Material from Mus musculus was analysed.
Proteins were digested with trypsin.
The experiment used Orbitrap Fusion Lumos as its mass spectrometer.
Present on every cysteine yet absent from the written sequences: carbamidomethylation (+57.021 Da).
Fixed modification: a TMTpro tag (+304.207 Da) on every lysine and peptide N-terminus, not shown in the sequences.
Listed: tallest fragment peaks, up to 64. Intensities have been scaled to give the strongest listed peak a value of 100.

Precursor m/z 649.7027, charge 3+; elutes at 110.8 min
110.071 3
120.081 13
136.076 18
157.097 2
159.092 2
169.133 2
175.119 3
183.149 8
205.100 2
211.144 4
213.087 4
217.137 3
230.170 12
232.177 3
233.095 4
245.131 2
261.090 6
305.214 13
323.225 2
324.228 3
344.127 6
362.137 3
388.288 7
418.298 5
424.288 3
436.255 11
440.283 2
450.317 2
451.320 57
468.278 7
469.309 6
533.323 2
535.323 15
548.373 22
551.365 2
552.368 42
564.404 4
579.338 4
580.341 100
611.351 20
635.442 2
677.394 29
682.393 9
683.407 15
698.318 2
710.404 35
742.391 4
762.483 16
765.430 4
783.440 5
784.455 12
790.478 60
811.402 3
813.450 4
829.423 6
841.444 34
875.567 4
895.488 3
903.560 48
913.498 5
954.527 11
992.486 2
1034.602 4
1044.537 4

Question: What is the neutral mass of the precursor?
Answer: Evaluating 3 × (m/z − 1.00728) gives 1946.086 Da.

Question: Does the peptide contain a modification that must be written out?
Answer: Negative.

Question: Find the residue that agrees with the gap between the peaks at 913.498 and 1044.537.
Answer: The difference is 131.039, which corresponds to methionine (M), residue mass 131.040.

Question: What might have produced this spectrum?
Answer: FQPLLMETMTK, 99%

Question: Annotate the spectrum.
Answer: y1 (451.320), y2 (552.368), y3 (683.407), y4 (784.455), y5 (913.498), y6 (1044.537), b2 (580.341), b3 (677.394), b4 (790.478), b5 (903.560), b6 (1034.602), y5-18 (895.488), a1 (424.288), a4 (762.483), a5 (875.567), int PL-28 (183.149), int TM-28 (205.100), int PL (211.144), int LM-28 (217.137), int TM (233.095), int LM (245.131), int ME (261.090), int PLL (324.228), int MET-18 (344.127), int MET (362.137), immonium F (120.081), intact tag (305.214)

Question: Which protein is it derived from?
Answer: Selenoprotein N (Selenon, D3Z2R5), residues 128 to 138.

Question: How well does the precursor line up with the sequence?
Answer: Expected m/z 649.7028; deviation -0.2 ppm.